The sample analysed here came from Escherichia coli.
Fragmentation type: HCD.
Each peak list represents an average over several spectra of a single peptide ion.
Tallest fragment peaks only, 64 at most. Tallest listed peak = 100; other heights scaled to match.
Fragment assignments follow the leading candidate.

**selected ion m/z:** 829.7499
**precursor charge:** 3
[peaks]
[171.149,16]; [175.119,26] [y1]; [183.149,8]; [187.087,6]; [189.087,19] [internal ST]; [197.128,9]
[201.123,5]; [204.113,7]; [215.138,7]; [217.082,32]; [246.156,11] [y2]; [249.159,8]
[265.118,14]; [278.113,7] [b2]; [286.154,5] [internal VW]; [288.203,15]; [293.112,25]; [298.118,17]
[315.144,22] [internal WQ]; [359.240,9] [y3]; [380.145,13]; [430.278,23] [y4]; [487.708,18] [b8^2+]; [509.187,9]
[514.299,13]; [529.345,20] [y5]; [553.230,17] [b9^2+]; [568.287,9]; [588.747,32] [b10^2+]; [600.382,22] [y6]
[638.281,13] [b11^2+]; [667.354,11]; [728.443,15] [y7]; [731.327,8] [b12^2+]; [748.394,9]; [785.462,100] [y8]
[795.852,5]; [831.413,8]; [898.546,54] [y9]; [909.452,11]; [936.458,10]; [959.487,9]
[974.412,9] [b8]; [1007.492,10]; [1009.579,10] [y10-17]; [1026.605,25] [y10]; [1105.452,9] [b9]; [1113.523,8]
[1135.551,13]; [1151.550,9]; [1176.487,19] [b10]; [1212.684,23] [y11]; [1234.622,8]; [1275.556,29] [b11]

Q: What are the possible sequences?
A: YNHSTHYAMAVWQLGQAVALAR 0.99

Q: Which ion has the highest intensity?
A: Identity of m/z 785.462: y8 - the last 8 residues (GQAVALAR), charge 1+.